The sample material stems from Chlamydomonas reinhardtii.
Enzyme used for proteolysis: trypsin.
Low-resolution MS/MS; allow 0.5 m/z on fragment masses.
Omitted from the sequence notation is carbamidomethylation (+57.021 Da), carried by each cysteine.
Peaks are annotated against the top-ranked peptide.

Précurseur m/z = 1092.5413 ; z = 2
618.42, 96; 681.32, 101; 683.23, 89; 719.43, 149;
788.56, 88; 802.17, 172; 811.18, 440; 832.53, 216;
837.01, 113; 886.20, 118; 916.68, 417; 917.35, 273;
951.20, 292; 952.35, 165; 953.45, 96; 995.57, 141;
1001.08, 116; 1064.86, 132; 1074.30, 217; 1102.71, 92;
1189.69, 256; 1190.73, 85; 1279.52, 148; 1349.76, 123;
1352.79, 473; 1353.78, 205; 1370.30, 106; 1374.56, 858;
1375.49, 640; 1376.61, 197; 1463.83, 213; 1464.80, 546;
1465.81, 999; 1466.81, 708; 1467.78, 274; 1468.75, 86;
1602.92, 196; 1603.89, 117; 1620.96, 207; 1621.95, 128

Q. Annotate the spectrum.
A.
618.42,y6
719.43,b6
788.56,y8
802.17,y15 2+
832.53,b7
995.57,b8
1102.71,y11
1189.69,y12
1190.73,y12 M+1
1352.79,y13
1353.78,y13 M+1
1465.81,y14
1466.81,y14 M+1
1467.78,b13
1468.75,b13 M+1
1602.92,y15
1603.89,y15 M+1

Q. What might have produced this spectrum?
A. MFGFVHLYSGQEAVSSGVIR
How sure: 99%

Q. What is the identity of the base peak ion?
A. The ion at m/z 1465.81 is y14, corresponding to the last 14 residues (LYSGQEAVSSGVIR), charge 1+.

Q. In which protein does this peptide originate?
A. Pyruvate dehydrogenase E1 component subunit alpha (CHLRE_02g099850v5, A0A2K3E272), residues 140 to 159.